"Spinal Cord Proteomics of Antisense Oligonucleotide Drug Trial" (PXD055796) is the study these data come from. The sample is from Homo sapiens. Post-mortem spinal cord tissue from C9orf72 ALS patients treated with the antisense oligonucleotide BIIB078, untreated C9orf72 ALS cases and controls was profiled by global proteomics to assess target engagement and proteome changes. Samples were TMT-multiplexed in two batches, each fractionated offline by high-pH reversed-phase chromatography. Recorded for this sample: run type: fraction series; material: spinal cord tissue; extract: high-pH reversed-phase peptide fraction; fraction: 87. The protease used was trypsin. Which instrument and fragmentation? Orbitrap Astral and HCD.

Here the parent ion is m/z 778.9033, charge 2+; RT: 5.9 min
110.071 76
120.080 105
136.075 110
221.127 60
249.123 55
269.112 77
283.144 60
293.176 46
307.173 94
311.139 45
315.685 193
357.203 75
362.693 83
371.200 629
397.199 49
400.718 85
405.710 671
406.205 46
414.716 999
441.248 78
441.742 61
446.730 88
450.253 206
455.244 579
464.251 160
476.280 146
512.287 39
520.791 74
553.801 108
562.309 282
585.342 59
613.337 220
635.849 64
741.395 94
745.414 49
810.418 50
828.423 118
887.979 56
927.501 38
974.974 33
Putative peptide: [TMTpro]-GNHQSVLTFYS (prob. 0.99)
Error: -2.2 ppm | Explained intensity: 69% | Backbone bonds with an ion: 7 of 10 | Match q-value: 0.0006 | Protein match: Solute carrier family 12 member 2 (SLC12A2, P55011) | Organism: Homo sapiens | Neutral mass: 1555.792 Da | Order not shown by the fragments: G1-N2, T8-F9, Y10-S11
Labelled peaks:
110.071 76 imm H
120.080 105 imm F
136.075 110 imm Y
221.127 60 int. TF-CO
249.123 55 int. TF
269.112 77 y2
283.144 60 int. FY-CO
293.176 46 unknown
307.173 94 unknown
311.139 45 int. FY
315.685 193 unknown
357.203 75 unknown
362.693 83 unknown
371.200 629 unknown
397.199 49 unknown
400.718 85 unknown
405.710 671 b5-H2O++
406.205 46 b5-NH3++
414.716 999 b5++
441.248 78 unknown
441.742 61 unknown
446.730 88 unknown
450.253 206 unknown
455.244 579 b6-H2O++
464.251 160 b6++
476.280 146 b2
512.287 39 b7-NH3++
520.791 74 b7++
553.801 108 unknown
562.309 282 b8-H2O++
585.342 59 a3
613.337 220 b3
635.849 64 b9-H2O++
741.395 94 b4
745.414 49 unknown
810.418 50 b5-H2O
828.423 118 b5
887.979 56 unknown
927.501 38 b6
974.974 33 unknown